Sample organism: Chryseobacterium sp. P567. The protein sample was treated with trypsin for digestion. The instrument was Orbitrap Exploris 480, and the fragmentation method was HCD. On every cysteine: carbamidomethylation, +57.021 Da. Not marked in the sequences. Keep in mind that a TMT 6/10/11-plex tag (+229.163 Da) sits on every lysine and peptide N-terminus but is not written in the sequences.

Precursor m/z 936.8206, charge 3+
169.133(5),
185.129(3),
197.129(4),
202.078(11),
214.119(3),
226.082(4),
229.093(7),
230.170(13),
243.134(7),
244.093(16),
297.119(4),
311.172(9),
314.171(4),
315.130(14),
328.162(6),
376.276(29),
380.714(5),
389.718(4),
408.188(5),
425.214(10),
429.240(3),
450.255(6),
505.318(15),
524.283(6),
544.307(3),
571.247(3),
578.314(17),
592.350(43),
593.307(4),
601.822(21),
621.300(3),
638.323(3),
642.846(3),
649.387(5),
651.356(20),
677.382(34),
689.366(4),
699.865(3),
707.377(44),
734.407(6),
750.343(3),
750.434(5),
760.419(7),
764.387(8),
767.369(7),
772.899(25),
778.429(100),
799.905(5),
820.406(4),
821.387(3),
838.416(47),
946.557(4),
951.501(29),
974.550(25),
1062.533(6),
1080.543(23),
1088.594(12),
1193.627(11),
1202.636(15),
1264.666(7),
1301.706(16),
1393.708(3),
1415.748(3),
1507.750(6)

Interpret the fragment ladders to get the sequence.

Charge 3+ and m/z 936.8206 put the neutral mass of the precursor at 2807.440 Da.

y series, read from the C-terminus, beginning at water plus a proton (19.018):
y1 376.276: +357.258 = K(+229.16)
y2 505.318: +129.042 = E
y3 592.350: +87.032 = S
y4 707.377: +115.027 = D
y5 838.416: +131.039 = M
y6 951.501: +113.085 = L/I
y7 1080.543: +129.042 = E
y8 1193.627: +113.084 = L/I
y9 1264.666: +71.039 = A
y10 1393.708: +129.042 = E
y11 1507.750: +114.042 = N
From the last y ion to the intact peptide (MH+): 1300.70 = an unassigned stretch

b fragments, read from the N-terminus, starting with one proton (1.007):
b2 450.255: +449.248 = a gap that fits G + Y, after taking off the terminal +229.16 (order open)
b3 578.314: +128.059 = Q
b4 677.382: +99.068 = V
b5 778.429: +101.047 = T
b7 974.550: +196.121 = a gap that fits P + V (order open)
b8 1088.594: +114.044 = N
b9 1202.636: +114.042 = N
b10 1301.706: +99.070 = V
b11 1415.748: +114.042 = N

Sequence with mass gaps: [449.248 Da]QVT[196.121 Da]NNVNEALELMDSEK. L is written for L/I.

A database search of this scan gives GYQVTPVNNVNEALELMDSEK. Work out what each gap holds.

Gap 449.248 -> [TMT6plex]-GY (449.248)
Gap 196.121 -> PV (196.121)
Whole peptide: calculated 2807.442 Da, measured 2807.440.

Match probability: 0.99
What each peak is: 376.276 y1; 505.318 y2; 592.350 y3; 707.377 y4; 838.416 y5; 951.501 y6; 1080.543 y7; 1193.627 y8; 1264.666 y9; 1393.708 y10; 1507.750 y11; 450.255 b2; 578.314 b3; 677.382 b4; 778.429 b5; 974.550 b7; 1088.594 b8; 1202.636 b9; 1301.706 b10; 1415.748 b11; 689.366 y4-H2O; 820.406 y5-H2O; 821.387 y5-NH3; 1062.533 y7-H2O; 760.419 b5-H2O; 649.387 a4; 750.434 a5; 946.557 a7; 169.133 int. PV-CO; 185.129 int. AL; 197.129 int. PV; 214.119 int. VN; 226.082 int. NE-H2O; 229.093 int. NN; 243.134 int. LE; 244.093 int. NE; 297.119 int. NEA-H2O; 311.172 int. PVN; 314.171 int. EAL; 315.130 int. NEA; 328.162 int. VNN; 425.214 int. PVNN; 524.283 int. PVNNV; 638.323 int. PVNNVN; 230.170 whole tag